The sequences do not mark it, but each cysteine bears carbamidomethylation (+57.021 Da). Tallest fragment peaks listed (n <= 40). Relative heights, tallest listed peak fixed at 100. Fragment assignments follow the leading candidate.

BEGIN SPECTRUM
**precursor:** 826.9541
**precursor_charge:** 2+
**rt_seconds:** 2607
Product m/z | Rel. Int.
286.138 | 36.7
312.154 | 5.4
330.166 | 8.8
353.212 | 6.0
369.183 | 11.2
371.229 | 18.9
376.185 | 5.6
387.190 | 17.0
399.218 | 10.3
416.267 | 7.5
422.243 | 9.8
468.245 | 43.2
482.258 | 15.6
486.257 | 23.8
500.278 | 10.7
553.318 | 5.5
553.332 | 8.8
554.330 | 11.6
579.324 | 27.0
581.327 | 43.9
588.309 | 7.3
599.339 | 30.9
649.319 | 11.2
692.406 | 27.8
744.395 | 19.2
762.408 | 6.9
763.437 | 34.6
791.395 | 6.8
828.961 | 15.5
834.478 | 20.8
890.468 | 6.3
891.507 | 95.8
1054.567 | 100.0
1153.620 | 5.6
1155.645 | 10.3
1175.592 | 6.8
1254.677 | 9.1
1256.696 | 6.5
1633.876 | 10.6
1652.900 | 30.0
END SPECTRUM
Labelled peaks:
  1054.567 y10+
  891.507 y9+
  581.327 b6-H2O+
  286.138 b3+
  763.437 y7+
  599.339 b6+
  1652.900 parent+
  692.406 y6+
  579.324 y5+
  834.478 y8+
  744.395 b7-H2O+
  371.229 a4+
  387.190 internal GDLT
  482.258 b5-H2O+
  500.278 b5+
  399.218 b4+
  1254.677 y12+
  330.166 internal DLT
  416.267 y4+
  762.408 b7+
  890.468 b9+
  1153.620 y11+
  312.154 internal DLT-H2O
Top hit: LGDLTVYGAALYVAAR
How sure: 99%
Other candidates: none found
Modifications: none
Precursor error: +0.2 ppm
Explained intensity: 75%
Bond coverage: 10 of 15
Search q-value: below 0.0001
Source protein: MAPEG family membrane protein (CCNA_01690, A0A0H3C807)
Location: 81-96
Species: Caulobacter vibrioides
Neutral mass: 1651.894 Da
Order taken from the database: L1-D3, V13-R16

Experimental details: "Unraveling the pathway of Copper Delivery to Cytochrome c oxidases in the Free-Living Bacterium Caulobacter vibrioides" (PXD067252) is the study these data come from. The specimen is from Caulobacter vibrioides NA1000. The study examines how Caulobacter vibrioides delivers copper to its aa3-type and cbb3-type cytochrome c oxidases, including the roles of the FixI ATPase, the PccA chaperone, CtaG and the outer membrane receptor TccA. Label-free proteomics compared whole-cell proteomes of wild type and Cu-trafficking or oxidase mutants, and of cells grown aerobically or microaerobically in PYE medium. Experimental condition: strain: NA1000; material: whole cells. Protease used: trypsin. MS instrument: timsTOF Pro.